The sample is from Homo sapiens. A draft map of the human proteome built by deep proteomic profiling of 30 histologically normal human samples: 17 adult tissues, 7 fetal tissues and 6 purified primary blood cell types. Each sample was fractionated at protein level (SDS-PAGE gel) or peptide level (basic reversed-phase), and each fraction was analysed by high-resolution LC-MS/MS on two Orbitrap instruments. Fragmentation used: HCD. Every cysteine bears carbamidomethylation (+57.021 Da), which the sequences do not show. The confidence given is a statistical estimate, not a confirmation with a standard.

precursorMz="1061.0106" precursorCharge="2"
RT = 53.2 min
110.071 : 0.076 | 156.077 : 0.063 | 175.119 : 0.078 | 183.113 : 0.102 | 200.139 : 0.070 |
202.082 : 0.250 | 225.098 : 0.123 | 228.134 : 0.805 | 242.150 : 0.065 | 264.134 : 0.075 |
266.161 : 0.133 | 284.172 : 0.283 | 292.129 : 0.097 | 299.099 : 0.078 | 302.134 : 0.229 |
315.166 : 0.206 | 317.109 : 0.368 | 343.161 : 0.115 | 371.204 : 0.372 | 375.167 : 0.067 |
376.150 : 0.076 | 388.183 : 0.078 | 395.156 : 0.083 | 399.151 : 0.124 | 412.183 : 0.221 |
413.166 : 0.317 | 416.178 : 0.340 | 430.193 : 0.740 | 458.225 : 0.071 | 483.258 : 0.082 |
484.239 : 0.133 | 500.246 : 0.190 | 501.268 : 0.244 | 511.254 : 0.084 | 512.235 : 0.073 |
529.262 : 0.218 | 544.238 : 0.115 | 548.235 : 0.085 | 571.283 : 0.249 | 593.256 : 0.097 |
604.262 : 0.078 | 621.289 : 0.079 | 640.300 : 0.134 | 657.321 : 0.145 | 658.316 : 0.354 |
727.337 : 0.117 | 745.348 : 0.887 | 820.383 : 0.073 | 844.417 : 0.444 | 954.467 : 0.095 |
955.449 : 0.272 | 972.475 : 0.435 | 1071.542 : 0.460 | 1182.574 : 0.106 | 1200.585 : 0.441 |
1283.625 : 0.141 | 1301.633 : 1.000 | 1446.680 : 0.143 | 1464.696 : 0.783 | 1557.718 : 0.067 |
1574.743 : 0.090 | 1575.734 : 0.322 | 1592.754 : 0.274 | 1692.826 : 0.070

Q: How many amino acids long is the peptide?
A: 19 residues.

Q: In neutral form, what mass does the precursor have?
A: The calculation (m/z − 1.00728) × 2 returns 2120.007 Da.

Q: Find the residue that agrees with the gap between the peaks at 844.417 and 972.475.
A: gap=128.058; residue=glutamine (Q); residue mass=128.059

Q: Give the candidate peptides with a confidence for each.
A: LNSDVQYTEVQVSSAESHK, 99%

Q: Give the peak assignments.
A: 284.172 is y(2); 371.204 is y(3); 500.246 is y(4); 571.283 is y(5); 658.316 is y(6); 745.348 is y(7); 844.417 is y(8); 972.475 is y(9); 1071.542 is y(10); 1200.585 is y(11); 1301.633 is y(12); 1464.696 is y(13); 1592.754 is y(14); 228.134 is b(2); 315.166 is b(3); 430.193 is b(4); 529.262 is b(5); 657.321 is b(6); 820.383 is b(7); 266.161 is y(2)-H2O; 727.337 is y(7)-H2O; 954.467 is y(9)-H2O; 955.449 is y(9)-NH3; 1182.574 is y(11)-H2O; 1283.625 is y(12)-H2O; 1574.743 is y(14)-H2O; 1575.734 is y(14)-NH3; 412.183 is b(4)-H2O; 413.166 is b(4)-NH3; 511.254 is b(5)-H2O; 512.235 is b(5)-NH3; 640.300 is b(6)-NH3; 1446.680 is b(13)-NH3; 200.139 is a(2); 501.268 is a(5); 202.082 is NS internal; 225.098 is SH internal; 264.134 is QY-CO internal; 292.129 is QY internal; 299.099 is NSD-H2O internal; 302.134 is SDV internal; 317.109 is NSD internal; 343.161 is DVQ internal; 416.178 is NSDV internal; 458.225 is TEVQ internal; 110.071 is H immonium